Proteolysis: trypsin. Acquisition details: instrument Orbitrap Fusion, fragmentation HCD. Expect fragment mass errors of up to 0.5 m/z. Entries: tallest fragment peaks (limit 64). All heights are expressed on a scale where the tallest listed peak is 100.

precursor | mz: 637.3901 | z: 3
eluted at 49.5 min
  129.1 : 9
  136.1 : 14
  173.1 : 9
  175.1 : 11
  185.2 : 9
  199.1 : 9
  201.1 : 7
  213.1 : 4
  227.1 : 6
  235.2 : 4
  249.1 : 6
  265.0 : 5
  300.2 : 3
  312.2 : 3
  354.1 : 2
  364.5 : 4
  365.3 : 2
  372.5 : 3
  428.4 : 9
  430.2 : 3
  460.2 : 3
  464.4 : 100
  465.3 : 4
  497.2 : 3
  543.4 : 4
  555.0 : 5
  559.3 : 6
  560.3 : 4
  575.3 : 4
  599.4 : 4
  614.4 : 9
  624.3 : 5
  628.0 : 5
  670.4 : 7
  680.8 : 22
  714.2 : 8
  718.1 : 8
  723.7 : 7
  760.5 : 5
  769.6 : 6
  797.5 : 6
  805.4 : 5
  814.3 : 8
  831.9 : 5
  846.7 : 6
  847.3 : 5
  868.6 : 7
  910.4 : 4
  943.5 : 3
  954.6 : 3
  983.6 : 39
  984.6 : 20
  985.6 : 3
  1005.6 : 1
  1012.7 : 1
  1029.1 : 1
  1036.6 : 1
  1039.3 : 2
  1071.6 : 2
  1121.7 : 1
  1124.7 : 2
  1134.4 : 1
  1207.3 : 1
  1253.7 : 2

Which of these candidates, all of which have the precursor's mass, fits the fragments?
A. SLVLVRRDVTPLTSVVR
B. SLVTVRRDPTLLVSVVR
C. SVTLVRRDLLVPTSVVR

Candidate B: SLVTVRRDPTLLVSVVR.

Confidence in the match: secure
Ion assignments: [(173.1, "a_2"), (175.1, "y_1"), (201.1, "b_2"), (300.2, "b_3"), (460.2, "y_4"), (464.4, "b_8^2"), (559.3, "y_5"), (628.0, "y_11^2"), (769.6, "b_14^2"), (983.6, "y_9"), (984.6, "y_9 isotope")]